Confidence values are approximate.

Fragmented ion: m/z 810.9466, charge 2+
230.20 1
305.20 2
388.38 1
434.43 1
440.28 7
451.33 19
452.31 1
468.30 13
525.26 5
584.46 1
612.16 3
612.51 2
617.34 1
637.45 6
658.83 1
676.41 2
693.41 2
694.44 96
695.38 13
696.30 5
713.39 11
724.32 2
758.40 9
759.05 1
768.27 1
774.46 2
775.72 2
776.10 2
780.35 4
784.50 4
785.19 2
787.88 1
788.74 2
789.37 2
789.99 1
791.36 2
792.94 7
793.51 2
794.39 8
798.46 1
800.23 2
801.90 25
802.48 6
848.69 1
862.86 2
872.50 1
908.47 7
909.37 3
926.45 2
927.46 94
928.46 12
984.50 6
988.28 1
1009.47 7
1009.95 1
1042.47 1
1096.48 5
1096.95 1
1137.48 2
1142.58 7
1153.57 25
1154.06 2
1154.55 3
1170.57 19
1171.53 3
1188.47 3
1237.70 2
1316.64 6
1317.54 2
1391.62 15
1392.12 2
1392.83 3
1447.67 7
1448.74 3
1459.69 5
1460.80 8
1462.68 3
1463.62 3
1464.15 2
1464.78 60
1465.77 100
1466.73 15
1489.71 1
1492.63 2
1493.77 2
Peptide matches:
1. (tmtpro)-YGSTVDGWK(tmtpro)	99%
Chemical formula: C62[13C]14H115N13[15N]4O21
Matched intensity: 53%
Source protein: Xylose isomerase-like TIM barrel domain-containing protein (KY5_6940, A0A291QK58)
Residues: 172-180
Protein's organism: Streptomyces formicae
Neutral mass: 1619.879 Da
Residues whose order the peaks leave open: V5-D6
Ions assigned: {"451.33": "y(1)", "637.45": "y(2)", "694.44": "y(3)", "908.47": "y(5)", "1009.47": "y(6)", "1096.48": "y(7)", "1153.57": "y(8)", "468.30": "b(1)", "525.26": "b(2)", "713.39": "b(4)", "927.46": "b(6)", "984.50": "b(7)", "1170.57": "b(8)", "676.41": "y(3)-H2O", "791.36": "y(4)-H2O", "794.39": "b(5)-H2O", "440.28": "a(1)", "784.50": "a(5)", "1142.58": "a(8)", "801.90": "precursor-H2O++", "452.31": "y(1) M+1", "909.37": "y(5) M+1", "928.46": "b(6) M+1", "1171.53": "b(8) M+1"}

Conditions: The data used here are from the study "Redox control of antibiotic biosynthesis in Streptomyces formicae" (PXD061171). In terms of species, the sample is from Streptomyces formicae. The sample: material: whole-cell biomass; medium: SFM agar; time: 5 days growth. The protein sample was treated with trypsin for digestion. Instrument used: Orbitrap Eclipse. Fragmentation used: CID. Expect fragment mass errors of up to 0.5 m/z.